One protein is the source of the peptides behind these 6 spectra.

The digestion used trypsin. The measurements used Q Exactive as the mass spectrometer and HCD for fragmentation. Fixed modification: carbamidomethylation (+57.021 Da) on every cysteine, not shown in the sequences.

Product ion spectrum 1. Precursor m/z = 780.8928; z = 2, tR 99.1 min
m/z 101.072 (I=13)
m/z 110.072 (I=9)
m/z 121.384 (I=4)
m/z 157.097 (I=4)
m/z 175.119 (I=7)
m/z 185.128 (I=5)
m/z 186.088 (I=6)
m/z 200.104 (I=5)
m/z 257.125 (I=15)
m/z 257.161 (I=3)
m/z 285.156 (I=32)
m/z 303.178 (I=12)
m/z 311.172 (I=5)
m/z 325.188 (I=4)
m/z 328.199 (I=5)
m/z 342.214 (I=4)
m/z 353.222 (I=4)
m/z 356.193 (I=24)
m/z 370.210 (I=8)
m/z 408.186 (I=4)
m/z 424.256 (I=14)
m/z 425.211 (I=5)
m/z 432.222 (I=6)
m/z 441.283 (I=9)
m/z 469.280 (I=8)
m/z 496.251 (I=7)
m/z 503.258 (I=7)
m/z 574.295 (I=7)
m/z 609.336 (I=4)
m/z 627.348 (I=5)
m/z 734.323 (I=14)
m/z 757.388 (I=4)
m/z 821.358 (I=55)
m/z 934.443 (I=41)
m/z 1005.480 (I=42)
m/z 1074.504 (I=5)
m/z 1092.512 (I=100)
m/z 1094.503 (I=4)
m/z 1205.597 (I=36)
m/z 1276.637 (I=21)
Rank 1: VGQALSALSCAAEQR (99%)
Annotation: y1 (175.119), y2 (303.178), y3 (432.222), y4 (503.258), y5 (574.295), y6 (734.323), y7 (821.358), y8 (934.443), y9 (1005.480), y10 (1092.512), y11 (1205.597), y12 (1276.637), b2 (157.097), b3 (285.156), b4 (356.193), b5 (469.280), b7 (627.348), y10-H2O (1074.504), b7-H2O (609.336), a3 (257.161), a4 (328.199), a5 (441.283), int(AL) (185.128), int(GQ) (186.088), int(QA) (200.104), int(GQA) (257.125), int(GQAL) (370.210), imm. Q (101.072)

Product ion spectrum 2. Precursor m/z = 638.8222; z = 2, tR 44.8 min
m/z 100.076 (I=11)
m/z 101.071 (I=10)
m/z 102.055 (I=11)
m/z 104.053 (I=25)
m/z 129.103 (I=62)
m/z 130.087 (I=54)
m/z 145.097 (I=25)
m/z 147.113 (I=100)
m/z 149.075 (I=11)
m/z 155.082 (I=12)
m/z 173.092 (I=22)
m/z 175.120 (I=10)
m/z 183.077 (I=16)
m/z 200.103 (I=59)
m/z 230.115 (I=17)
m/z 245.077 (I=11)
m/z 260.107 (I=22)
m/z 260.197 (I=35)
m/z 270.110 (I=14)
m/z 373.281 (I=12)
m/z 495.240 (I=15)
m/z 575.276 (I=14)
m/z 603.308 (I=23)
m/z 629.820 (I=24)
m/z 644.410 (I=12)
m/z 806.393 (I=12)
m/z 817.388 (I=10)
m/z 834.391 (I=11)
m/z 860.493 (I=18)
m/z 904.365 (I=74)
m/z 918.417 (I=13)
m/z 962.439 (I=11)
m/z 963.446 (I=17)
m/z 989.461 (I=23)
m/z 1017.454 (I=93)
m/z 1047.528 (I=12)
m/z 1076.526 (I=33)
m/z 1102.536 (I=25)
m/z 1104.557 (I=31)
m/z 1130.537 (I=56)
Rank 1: ATDETDRDIIK (99%)
Annotation: y1 (147.113), y2 (260.197), y3 (373.281), y5 (644.410), y7 (860.493), y9 (1104.557), y10(2+) (603.308), b2 (173.092), b8 (904.365), b9 (1017.454), b10 (1130.537), y1-H2O (129.103), y1-NH3 (130.087), b2-H2O (155.082), b3-H2O (270.110), a2 (145.097), a9 (989.461), a10 (1102.536), parent-H2O(2+) (629.820), int(DE) (245.077), imm. E (102.055)

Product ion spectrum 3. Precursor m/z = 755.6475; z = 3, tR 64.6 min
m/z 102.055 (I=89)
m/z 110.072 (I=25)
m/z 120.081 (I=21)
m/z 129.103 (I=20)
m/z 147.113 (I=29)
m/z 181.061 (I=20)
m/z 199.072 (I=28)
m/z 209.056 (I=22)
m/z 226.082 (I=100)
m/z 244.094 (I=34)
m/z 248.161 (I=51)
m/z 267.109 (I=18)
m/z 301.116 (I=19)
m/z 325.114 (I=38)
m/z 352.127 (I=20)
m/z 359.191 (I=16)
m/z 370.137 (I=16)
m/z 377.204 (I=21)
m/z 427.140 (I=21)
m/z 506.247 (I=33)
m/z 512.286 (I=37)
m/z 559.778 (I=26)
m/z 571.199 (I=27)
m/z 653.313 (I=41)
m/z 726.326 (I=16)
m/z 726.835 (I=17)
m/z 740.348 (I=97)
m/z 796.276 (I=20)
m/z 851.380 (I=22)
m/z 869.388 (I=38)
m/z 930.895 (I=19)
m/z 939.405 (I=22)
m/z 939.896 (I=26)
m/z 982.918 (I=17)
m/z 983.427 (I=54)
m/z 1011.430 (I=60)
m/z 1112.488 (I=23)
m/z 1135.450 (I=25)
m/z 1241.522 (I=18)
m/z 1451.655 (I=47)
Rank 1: ENGSCEHPLEENESFEETK (99%)
Annotation: y1 (147.113), y2 (248.161), y3 (377.204), y4 (506.247), y5 (653.313), y6 (740.348), y7 (869.388), y8 (983.427), y9 (1112.488), y10 (1241.522), y12 (1451.655), y12(2+) (726.326), y15(2+) (939.405), y16(2+) (982.918), y17(2+) (1011.430), b2 (244.094), b3 (301.116), y1-H2O (129.103), y3-H2O (359.191), y7-H2O (851.380), y15-NH3(2+) (930.895), b2-H2O (226.082), b4-H2O (370.137), b7-H2O (796.276), b10-H2O (1135.450), a1 (102.055), int(EH) (267.109), int(CEH) (427.140), imm. H (110.072), imm. F (120.081)

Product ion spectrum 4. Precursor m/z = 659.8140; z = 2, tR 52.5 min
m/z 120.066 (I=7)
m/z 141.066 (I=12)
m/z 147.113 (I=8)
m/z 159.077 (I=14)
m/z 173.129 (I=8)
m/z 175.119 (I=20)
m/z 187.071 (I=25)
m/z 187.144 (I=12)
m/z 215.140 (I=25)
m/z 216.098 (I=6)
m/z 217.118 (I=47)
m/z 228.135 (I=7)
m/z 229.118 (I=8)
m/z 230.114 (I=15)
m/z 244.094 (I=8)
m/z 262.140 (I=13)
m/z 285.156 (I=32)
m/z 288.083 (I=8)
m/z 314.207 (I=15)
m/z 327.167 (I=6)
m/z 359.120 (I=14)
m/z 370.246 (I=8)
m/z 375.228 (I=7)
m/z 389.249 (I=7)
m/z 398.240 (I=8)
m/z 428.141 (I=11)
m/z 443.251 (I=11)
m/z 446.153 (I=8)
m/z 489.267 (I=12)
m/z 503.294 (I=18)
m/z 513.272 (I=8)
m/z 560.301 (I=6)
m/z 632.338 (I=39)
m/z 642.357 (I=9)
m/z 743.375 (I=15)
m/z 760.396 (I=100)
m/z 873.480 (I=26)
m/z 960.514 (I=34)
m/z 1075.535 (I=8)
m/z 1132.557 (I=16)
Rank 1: ADGDSIQENTIR (99%)
Annotation: y1 (175.119), y3 (389.249), y4 (503.294), y5 (632.338), y6 (760.396), y7 (873.480), y8 (960.514), y9 (1075.535), y10 (1132.557), b2 (187.071), b3 (244.094), b4 (359.120), b5 (446.153), y6-NH3 (743.375), b5-H2O (428.141), a2 (159.077), a3 (216.098), int(TI-CO) (187.144), int(TI) (215.140), int(DGD) (288.083)

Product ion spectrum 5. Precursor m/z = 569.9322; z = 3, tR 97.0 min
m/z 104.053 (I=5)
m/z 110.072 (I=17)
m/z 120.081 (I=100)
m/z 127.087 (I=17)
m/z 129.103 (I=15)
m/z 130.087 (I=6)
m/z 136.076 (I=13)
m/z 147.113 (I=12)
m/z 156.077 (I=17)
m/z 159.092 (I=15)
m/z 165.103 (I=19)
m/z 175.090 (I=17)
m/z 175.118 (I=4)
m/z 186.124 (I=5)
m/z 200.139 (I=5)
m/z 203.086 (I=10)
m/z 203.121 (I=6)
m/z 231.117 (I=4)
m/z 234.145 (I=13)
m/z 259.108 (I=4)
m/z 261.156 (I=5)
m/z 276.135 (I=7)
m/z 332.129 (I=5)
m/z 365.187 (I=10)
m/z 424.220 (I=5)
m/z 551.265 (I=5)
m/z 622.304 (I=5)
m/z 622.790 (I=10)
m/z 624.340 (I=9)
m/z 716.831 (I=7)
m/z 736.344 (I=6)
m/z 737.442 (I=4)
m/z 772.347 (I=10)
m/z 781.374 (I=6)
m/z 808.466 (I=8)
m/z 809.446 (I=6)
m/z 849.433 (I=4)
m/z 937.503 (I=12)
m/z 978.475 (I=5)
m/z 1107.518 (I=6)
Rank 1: FQSTHEELNAWMSK (99%)
Annotation: y1 (147.113), y2 (234.145), y3 (365.187), y4 (551.265), y5 (622.304), y6 (736.344), y7 (849.433), y8 (978.475), y9 (1107.518), y10(2+) (622.790), y12(2+) (716.831), b2 (276.135), y1-H2O (129.103), y1-NH3 (130.087), b2-NH3 (259.108), imm. M (104.053), imm. H (110.072), imm. F (120.081), imm. W (159.092)
Likely co-fragmented peptide: AMEALSLYNK (2+, m/z 570.29): b2 (203.086), y2 (261.156), b3 (332.129), y3 (424.220), y5 (624.340), y8 (937.503)

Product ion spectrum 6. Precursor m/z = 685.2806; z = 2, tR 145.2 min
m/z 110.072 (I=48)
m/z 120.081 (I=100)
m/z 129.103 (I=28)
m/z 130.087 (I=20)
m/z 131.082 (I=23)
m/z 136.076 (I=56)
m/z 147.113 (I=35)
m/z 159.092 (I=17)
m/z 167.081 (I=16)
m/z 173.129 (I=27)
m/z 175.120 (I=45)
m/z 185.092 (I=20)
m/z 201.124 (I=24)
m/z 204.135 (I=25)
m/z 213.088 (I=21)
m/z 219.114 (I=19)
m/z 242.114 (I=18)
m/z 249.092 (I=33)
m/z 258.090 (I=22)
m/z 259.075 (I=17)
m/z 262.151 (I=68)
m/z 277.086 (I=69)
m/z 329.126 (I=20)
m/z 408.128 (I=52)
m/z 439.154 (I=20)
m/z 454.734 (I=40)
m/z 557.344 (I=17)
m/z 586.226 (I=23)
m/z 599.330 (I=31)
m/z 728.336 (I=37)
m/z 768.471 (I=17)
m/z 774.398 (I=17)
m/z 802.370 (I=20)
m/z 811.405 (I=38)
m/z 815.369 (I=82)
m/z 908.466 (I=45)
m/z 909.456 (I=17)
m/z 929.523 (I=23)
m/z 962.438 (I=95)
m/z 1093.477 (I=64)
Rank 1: M[+15.9949]EMFSGFFDSR (99%)
Annotation: y1 (175.120), y2 (262.151), y6 (728.336), y7 (815.369), y8 (962.438), y9 (1093.477), b2 (277.086), b3 (408.128), b2-CH4SO (213.088), b2-H2O (259.075), a2 (249.092), imm. F (120.081)

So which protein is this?
Microtubule actin crosslinking factor 1 (MACF1, A0A8V0Z4R2, Gallus gallus).